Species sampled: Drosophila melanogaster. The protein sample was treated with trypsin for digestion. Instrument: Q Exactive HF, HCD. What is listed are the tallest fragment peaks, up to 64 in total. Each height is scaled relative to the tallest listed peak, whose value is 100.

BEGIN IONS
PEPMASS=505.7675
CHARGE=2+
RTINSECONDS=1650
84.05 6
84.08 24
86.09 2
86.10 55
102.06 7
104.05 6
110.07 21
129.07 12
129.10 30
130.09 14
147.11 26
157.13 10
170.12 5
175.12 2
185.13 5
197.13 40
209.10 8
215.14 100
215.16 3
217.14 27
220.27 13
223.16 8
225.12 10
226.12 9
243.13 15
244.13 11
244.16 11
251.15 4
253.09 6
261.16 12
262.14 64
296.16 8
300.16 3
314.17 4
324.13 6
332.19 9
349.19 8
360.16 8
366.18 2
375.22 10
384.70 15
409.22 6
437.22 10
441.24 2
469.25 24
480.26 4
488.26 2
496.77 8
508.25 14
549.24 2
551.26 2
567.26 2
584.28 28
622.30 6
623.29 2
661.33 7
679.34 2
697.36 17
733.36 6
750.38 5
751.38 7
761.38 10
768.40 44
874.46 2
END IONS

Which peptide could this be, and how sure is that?
* EIALDHANK (0.99)

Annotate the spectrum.
84.05 [immonium E-H2O], 84.08 [immonium K-NH3], 86.10 [immonium L/I], 102.06 [a1], 110.07 [immonium H], 129.10 [y1-H2O], 130.09 [y1-NH3], 147.11 [y1], 157.13 [int IA-CO], 185.13 [int IA], 209.10 [int HA], 215.14 [a2], 225.12 [b2-H2O], 243.13 [b2], 244.13 [y2-NH3], 253.09 [int DH], 261.16 [y2], 296.16 [b3-H2O], 300.16 [int ALD], 314.17 [b3], 324.13 [int DHA], 332.19 [y3], 349.19 [y6^2], 366.18 [int LDH], 384.70 [y7^2], 437.22 [int ALDH], 441.24 [y8^2], 469.25 [y4], 496.77 [p-H2O^2], 567.26 [y5-NH3], 584.28 [y5], 661.33 [b6-H2O], 679.34 [b6], 697.36 [y6], 750.38 [b7], 751.38 [y7-NH3], 768.40 [y7]